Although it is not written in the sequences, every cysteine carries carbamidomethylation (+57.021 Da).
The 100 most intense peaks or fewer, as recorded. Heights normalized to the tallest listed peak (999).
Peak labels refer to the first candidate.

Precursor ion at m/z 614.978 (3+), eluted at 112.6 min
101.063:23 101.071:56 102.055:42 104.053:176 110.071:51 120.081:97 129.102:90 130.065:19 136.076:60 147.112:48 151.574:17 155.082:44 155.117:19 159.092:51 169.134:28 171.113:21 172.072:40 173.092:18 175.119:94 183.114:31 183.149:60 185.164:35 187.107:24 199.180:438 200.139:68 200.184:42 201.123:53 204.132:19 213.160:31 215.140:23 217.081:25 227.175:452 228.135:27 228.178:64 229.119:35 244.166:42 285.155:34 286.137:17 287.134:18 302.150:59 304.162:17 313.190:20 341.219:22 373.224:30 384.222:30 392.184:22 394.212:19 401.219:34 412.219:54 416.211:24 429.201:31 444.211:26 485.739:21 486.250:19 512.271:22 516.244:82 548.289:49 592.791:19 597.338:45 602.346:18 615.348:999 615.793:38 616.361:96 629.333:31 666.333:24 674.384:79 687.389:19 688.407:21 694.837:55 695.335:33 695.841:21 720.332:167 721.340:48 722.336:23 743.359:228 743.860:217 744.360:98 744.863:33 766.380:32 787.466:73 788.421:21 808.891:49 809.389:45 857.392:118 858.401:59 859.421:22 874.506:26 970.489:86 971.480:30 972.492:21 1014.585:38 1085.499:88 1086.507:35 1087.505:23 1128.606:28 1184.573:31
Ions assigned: 102.055 (imm. E) | 104.053 (imm. M) | 110.071 (imm. H) | 120.081 (imm. F) | 155.082 (int. PG) | 175.119 (y1) | 199.180 (a2) | 200.184 (a2 M+1) | 201.123 (int. DL-CO) | 227.175 (b2) | 228.178 (b2 M+1) | 229.119 (int. DL) | 287.134 (y2-NH3) | 302.150 (int. PGF) | 304.162 (y2) | 401.219 (int. PGFV) | 429.201 (y7 2+) | 485.739 (y8 2+) | 516.244 (int. PGFVD) | 548.289 (y4) | 592.791 (y10 2+) | 629.333 (int. PGFVDL) | 666.333 (y11 2+) | 694.837 (y12 2+) | 695.335 (y12 2+ M+1) | 695.841 (y12 2+ M+2) | 720.332 (y6) | 721.340 (y6 M+1) | 743.359 (y13 2+) | 743.860 (y13 2+ M+1) | 744.360 (y13 2+ M+2) | 744.863 (y13 2+ M+3) | 808.891 (y14 2+) | 809.389 (y14 2+ M+1) | 857.392 (y7) | 858.401 (y7 M+1) | 970.489 (y8) | 1085.499 (y9) | 1086.507 (y9 M+1) | 1087.505 (y9 M+2) | 1184.573 (y10)
Assignment: LLMPGFVDLHGDMIER - firm
Share of listed intensity explained: 55%
Backbone bonds with an ion: 12 of 15
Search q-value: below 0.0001
Observed mass: 1841.912 Da
Order not fixed by the main ion series: G11-D12, M13-I14

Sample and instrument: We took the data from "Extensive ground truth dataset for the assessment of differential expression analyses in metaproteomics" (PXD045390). Protein cleavage by trypsin. Instrument: Orbitrap Exploris 480, HCD.